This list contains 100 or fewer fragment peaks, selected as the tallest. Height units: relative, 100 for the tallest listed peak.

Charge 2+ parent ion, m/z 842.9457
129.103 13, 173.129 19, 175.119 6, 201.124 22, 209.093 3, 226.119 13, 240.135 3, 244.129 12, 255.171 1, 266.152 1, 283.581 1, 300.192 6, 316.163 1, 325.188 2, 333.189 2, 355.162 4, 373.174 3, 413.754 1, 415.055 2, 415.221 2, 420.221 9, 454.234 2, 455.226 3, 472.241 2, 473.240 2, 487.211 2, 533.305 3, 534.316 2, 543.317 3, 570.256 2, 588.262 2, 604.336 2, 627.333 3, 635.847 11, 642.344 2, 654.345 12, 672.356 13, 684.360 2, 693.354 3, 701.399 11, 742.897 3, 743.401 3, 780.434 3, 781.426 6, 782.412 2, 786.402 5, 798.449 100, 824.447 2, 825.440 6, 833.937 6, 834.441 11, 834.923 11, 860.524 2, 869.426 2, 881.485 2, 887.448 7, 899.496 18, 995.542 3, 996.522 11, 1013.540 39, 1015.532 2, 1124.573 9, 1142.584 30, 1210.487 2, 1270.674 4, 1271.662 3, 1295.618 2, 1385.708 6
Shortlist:
1. SLVDKENTPPALSGTR (0.99)
Chemical formula: C71H121N21O26 | Theoretical neutral mass: 1683.8792 Da | Intensity explained: 82% | Cleavages seen: 13 of 15 | Source protein: Ribonucleoside-diphosphate reductase subunit M2 (RRM2, P31350) | Location: 26-41 | Protein's organism: Homo sapiens | Measured neutral mass: 1683.877 Da | Order not fixed by the main ion series: S1-L2, G14-T15
Ion assignments:
798.449 y8
1013.540 y10
1142.584 y11
201.124 b2
173.129 a2
899.496 y9
672.356 b6
654.345 b6-H2O
244.129 int(DK)
834.441 parent-NH3++
996.522 y10-NH3
635.847 y12++
701.399 y7
420.221 y4
1124.573 y11-H2O
887.448 b8
781.426 y8-NH3
175.119 y1
1385.708 y13
833.937 parent-H2O++
300.192 b3
786.402 b7
355.162 int(DKE-H2O)
1270.674 y12
693.354 y13++
533.305 y5
780.434 y8-H2O
543.317 b5
373.174 int(DKE)
743.401 y14++ iso1
627.333 y12-NH3++
742.897 y14++
415.221 b4
333.189 y3
473.240 int(KENT)
881.485 y9-H2O
604.336 y6
472.241 int(VDKE)
316.163 y3-NH3
266.152 int(PPA)

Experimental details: The sample is from Homo sapiens. Fragmentation | HCD.